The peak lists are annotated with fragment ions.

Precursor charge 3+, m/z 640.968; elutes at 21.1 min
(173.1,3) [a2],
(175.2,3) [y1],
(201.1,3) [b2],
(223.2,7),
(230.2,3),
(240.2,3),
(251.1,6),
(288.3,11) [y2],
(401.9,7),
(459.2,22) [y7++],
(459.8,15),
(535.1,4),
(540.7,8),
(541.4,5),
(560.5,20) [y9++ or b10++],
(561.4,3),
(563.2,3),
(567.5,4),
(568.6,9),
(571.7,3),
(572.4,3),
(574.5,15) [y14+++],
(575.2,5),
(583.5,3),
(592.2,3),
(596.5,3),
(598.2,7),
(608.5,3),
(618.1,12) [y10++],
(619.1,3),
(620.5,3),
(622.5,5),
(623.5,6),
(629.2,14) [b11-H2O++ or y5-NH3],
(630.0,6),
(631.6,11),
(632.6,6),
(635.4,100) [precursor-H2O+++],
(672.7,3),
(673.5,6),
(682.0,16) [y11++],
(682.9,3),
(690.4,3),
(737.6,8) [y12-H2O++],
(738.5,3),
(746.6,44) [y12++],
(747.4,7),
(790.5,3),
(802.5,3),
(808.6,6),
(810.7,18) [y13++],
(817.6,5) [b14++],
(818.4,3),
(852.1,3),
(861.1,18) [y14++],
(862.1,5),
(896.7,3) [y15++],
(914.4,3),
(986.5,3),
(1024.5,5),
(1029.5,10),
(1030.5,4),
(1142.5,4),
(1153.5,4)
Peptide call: EATKEQDSDDRTQEIR (very high)
Elemental formula: C75H125N25O34
Calculated monoisotopic mass: 1919.8821 Da
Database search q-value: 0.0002
Residues the ladder does not order: D7-D9, D10-E14

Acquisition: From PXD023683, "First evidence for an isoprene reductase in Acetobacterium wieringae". Sample details: organism: enrichment culture (Acetobacterium wieringae and Comamonas sp.); material: cells; medium: H2/bicarbonate minimal medium; treatment: no isoprene; time: 10 days. Digestion protease: trypsin. Instrument used: Orbitrap Fusion Lumos. Fragmentation used: HCD. Fragment tolerance: 0.5 m/z.